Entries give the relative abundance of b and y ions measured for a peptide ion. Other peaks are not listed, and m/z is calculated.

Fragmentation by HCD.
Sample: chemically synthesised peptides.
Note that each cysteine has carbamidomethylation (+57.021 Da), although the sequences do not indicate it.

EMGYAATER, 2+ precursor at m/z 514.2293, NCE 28
1) 175.119|6% <y1>
2) 261.090|9% <b2>
3) 304.162|5% <y2>
4) 318.112|4% <b3>
5) 355.677|3% <y6(2+)>
6) 384.188|2% <y7(2+)>
7) 405.209|23% <y3>
8) 449.708|2% <y8(2+)>
9) 476.246|56% <y4>
10) 547.283|100% <y5>
11) 710.347|11% <y6>
12) 767.368|68% <y7>
13) 898.409|2% <y8>

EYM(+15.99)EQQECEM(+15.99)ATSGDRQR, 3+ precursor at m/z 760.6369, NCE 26
1) 230.143|3% <y3(2+)>
2) 293.113|7% <b2>
3) 316.167|3% <y5(2+)>
4) 359.683|7% <y6(2+)>
5) 410.207|8% <y7(2+)>
6) 440.149|8% <b3>
7) 445.726|9% <y8(2+)>
8) 459.279|3% <y3>
9) 519.243|7% <y9(2+)>
10) 569.191|4% <b4>
11) 583.765|9% <y10(2+)>
12) 663.780|33% <y11(2+)>
13) 697.250|2% <b5>
14) 728.301|78% <y12(2+)>
15) 792.331|100% <y13(2+)>
16) 856.360|66% <y14(2+)>
17) 920.881|92% <y15(2+)>
18) 994.399|29% <y16(2+)>

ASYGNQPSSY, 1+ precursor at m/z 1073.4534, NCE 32
1) 159.076|2% <b2>
2) 182.081|8% <y1>
3) 269.113|22% <y2>
4) 322.140|5% <b3>
5) 356.145|13% <y3>
6) 379.161|12% <b4>
7) 453.198|100% <y4>
8) 493.204|26% <b5>
9) 581.257|7% <y5>
10) 621.263|45% <b6>
11) 718.315|3% <b7>
12) 805.348|2% <b8>
13) 915.384|3% <y8>

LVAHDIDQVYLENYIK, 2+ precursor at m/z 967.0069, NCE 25
1) 421.256|17% <b4>
2) 536.283|33% <b5>
3) 537.303|17% <y4>
4) 649.367|33% <b6>
5) 764.394|33% <b7>
6) 825.412|83% <y13(2+)>
7) 837.412|17% <b14(2+)>
8) 860.931|100% <y14(2+)>
9) 942.493|33% <y7>
10) 991.521|33% <b9>
11) 1169.620|17% <y9>
12) 1284.647|33% <y10>
13) 1397.731|17% <y11>
14) 1512.758|17% <y12>

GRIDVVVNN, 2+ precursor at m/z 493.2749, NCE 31
1) 133.061|34% <y1>
2) 247.104|27% <y2>
3) 271.158|1% <b5(2+)>
4) 346.172|3% <y3>
5) 442.241|21% <b4>
6) 541.309|50% <b5>
7) 640.378|100% <b6>
8) 739.446|50% <b7>
9) 853.489|31% <b8>

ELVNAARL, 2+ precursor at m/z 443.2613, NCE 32
1) 243.134|20% <b2>
2) 288.203|6% <y2>
3) 359.240|17% <y3>
4) 430.277|28% <y4>
5) 544.320|100% <y5>
6) 643.389|64% <y6>
7) 756.473|3% <y7>

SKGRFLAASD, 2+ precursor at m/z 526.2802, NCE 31
1) 134.045|20% <y1>
2) 216.134|13% <b2>
3) 221.077|100% <y2>
4) 292.114|12% <y3>
5) 345.208|6% <b6(2+)>
6) 363.151|4% <y4>
7) 380.727|33% <b7(2+)>
8) 416.245|69% <b8(2+)>
9) 429.257|4% <b4>
10) 459.761|59% <b9(2+)>
11) 482.764|5% <y9(2+)>
12) 576.325|6% <b5>
13) 689.409|27% <b6>
14) 760.446|51% <b7>
15) 831.484|74% <b8>
16) 836.426|55% <y8>
17) 918.516|6% <b9>

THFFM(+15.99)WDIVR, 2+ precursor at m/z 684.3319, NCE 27
1) 175.119|8% <y1>
2) 239.114|95% <b2>
3) 386.182|40% <b3>
4) 387.271|10% <y3>
5) 502.298|5% <y4>
6) 533.251|5% <b4>
7) 633.808|38% <y9(2+)>
8) 680.286|2% <b5>
9) 688.378|10% <y5>
10) 835.413|12% <y6>
11) 981.392|8% <b7>
12) 982.482|43% <y7>
13) 1094.476|2% <b8>
14) 1129.550|100% <y8>
15) 1193.545|5% <b9>

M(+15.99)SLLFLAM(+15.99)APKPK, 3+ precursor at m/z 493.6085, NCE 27
1) 147.113|7% <y1>
2) 235.075|38% <b2>
3) 235.160|7% <y4(2+)>
4) 244.166|35% <y2>
5) 270.679|5% <y5(2+)>
6) 344.197|23% <y6(2+)>
7) 348.159|38% <b3>
8) 372.261|5% <y3>
9) 379.715|39% <y7(2+)>
10) 436.257|36% <y8(2+)>
11) 461.243|16% <b4>
12) 469.313|63% <y4>
13) 509.791|100% <y9(2+)>
14) 540.350|48% <y5>
15) 566.333|73% <y10(2+)>
16) 608.311|24% <b5>
17) 622.875|35% <y11(2+)>
18) 666.391|25% <y12(2+)>
19) 687.386|52% <y6>
20) 721.395|14% <b6>
21) 758.423|56% <y7>
22) 792.432|14% <b7>
23) 871.507|23% <y8>
24) 939.468|2% <b8>
25) 1018.575|10% <y9>

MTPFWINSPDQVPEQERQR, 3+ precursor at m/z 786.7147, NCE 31
1) 175.119|12% <y1>
2) 233.095|8% <b2>
3) 358.694|2% <y5(2+)>
4) 459.279|4% <y3>
5) 471.741|6% <y7(2+)>
6) 477.217|3% <b4>
7) 585.305|44% <y9(2+)>
8) 663.296|2% <b5>
9) 691.345|35% <y11(2+)>
10) 734.861|31% <y12(2+)>
11) 791.882|99% <y13(2+)>
12) 848.424|84% <y14(2+)>
13) 941.464|100% <y15(2+)>
14) 942.475|44% <y7>
15) 1014.998|37% <y16(2+)>
16) 1063.524|43% <y17(2+)>
17) 1114.048|3% <y18(2+)>
18) 1169.602|6% <y9>

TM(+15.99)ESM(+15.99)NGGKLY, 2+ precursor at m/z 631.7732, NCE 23
1) 182.081|8% <y1>
2) 249.090|23% <b2>
3) 295.165|20% <y2>
4) 378.133|10% <b3>
5) 423.260|3% <y3>
6) 465.165|4% <b4>
7) 480.282|3% <y4>
8) 484.694|15% <b9(2+)>
9) 537.303|6% <y5>
10) 541.236|100% <b10(2+)>
11) 581.249|7% <y10(2+)>
12) 612.200|4% <b5>
13) 651.346|7% <y6>
14) 726.243|5% <b6>
15) 783.265|3% <b7>
16) 798.381|6% <y7>
17) 840.286|6% <b8>
18) 885.413|16% <y8>
19) 968.381|17% <b9>
20) 1014.456|39% <y9>
21) 1081.465|5% <b10>
22) 1161.491|1% <y10>

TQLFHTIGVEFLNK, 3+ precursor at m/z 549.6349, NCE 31
1) 147.113|32% <y1>
2) 230.114|100% <b2>
3) 261.156|56% <y2>
4) 314.166|7% <b5(2+)>
5) 343.198|8% <b3>
6) 364.690|18% <b6(2+)>
7) 374.240|23% <y3>
8) 449.743|3% <b8(2+)>
9) 460.266|3% <y8(2+)>
10) 490.266|6% <b4>
11) 499.277|20% <b9(2+)>
12) 521.308|41% <y4>
13) 563.798|3% <b10(2+)>
14) 579.319|63% <y10(2+)>
15) 627.325|11% <b5>
16) 637.332|3% <b11(2+)>
17) 650.351|45% <y5>
18) 652.854|24% <y11(2+)>
19) 709.396|95% <y12(2+)>
20) 728.373|14% <b6>
21) 749.419|12% <y6>
22) 773.425|13% <y13(2+)>
23) 806.441|96% <y7>
24) 898.478|17% <b8>
25) 919.525|30% <y8>
26) 997.547|4% <b9>
27) 1020.572|35% <y9>
28) 1157.631|11% <y10>

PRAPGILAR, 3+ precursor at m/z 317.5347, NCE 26
1) 163.103|1% <b3(2+)>
2) 175.119|17% <y1>
3) 180.124|9% <y3(2+)>
4) 236.666|2% <y4(2+)>
5) 240.140|6% <b5(2+)>
6) 246.156|37% <y2>
7) 254.161|6% <b2>
8) 296.682|1% <b6(2+)>
9) 313.703|2% <y6(2+)>
10) 325.198|9% <b3>
11) 359.240|85% <y3>
12) 427.272|4% <y8(2+)>
13) 472.324|7% <y4>
14) 479.272|100% <b5>
15) 529.346|12% <y5>
16) 592.357|24% <b6>